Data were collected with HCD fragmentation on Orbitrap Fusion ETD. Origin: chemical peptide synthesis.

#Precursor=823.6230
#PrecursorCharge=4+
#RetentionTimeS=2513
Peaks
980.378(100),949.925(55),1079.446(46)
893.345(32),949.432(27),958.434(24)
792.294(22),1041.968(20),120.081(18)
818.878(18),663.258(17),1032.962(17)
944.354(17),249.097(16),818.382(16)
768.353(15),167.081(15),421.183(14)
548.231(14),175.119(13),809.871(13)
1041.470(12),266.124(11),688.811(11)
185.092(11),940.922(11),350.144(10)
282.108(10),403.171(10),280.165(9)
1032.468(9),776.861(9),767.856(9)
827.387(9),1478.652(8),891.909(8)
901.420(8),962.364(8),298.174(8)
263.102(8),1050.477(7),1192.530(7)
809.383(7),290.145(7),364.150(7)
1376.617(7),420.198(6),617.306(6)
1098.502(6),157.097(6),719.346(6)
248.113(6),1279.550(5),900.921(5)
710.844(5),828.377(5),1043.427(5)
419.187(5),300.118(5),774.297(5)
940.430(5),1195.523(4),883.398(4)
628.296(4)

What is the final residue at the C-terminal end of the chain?
R, arginine.

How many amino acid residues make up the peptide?
The peptide is 29 residues long.

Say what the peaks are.
980.38 [y8], 949.93 [b17-NH3++], 1079.45 [y9], 893.35 [y7], 949.43 [b17-H2O++], 958.43 [b17++], 792.29 [y6], 1041.97 [b19-NH3++], 120.08 [Imm-F], 818.88 [b15-NH3++], 663.26 [y5], 249.10 [b2-NH3], 818.38 [b15-H2O++], 768.35 [b14-NH3++], 167.08 [internal SP-H2O], 421.18 [b4-NH3], 548.23 [y4], 175.12 [y1], 1041.47 [b19-H2O++], 266.12 [b2], 688.81 [y12++], 185.09 [internal SP], 350.14 [b3-NH3], 282.11 [internal DPS-H2O], 280.17 [internal PSL-H2O], 776.86 [b14++], 767.86 [b14-H2O++], 827.39 [b15++], 891.91 [b16-H2O++], 901.42 [b16++ isotope], 962.36 [y8-H2O], 298.17 [internal PSL], 263.10 [internal FD], 1050.48 [b19++], 1192.53 [y10], 290.15 [y2], 364.15 [internal FDT], 1376.62 [y12], 420.20 [b4-H2O], 617.31 [b6-NH3], 1098.50 [b20-NH3++], 157.10 [internal SP-CO], 719.35 [b13++], 248.11 [b2-H2O], 1279.55 [y11], 900.92 [b16++], 419.19 [y3], 300.12 [internal DPS], 774.30 [y6-H2O]

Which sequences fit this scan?
QHTAPVSPHSTFFDTFDPSLVSTEDEEDR
Reliability: secure, 99%